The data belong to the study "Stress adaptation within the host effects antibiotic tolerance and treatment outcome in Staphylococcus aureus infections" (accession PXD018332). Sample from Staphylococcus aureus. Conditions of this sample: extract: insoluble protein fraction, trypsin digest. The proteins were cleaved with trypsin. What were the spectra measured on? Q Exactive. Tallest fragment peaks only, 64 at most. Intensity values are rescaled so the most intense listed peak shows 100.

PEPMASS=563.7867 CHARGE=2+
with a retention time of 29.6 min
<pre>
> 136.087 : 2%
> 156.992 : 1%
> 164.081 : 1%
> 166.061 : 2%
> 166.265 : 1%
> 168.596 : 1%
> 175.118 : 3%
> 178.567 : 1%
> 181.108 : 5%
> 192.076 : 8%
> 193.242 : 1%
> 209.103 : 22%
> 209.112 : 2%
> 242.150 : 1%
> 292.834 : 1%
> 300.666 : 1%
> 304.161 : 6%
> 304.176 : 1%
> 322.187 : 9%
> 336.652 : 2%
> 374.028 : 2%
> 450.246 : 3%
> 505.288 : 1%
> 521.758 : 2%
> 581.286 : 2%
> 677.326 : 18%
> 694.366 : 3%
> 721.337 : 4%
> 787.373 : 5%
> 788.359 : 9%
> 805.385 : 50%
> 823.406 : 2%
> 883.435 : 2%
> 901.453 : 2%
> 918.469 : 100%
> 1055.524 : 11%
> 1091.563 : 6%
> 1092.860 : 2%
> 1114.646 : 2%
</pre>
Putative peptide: AHLQMLEER
Match confidence: 99%
Error: -1.1 ppm; From protein: Threonine--tRNA ligase (thrS, P67584); Protein positions: 230-238; Protein's organism: Staphylococcus aureus; Precursor neutral mass: 1125.559 Da; Order not fixed by the main ion series: none
Assignments: 918.47 [y7], 805.39 [y6], 209.10 [b2], 677.33 [y5], 1055.52 [y8], 788.36 [y6-NH3], 322.19 [b3], 304.16 [y2], 181.11 [a2], 787.37 [y6-H2O], 175.12 [y1], 450.25 [b4], 694.37 [b6], 581.29 [b5], 823.41 [b7], 304.18 [b3-H2O], 242.15 [internal LQ]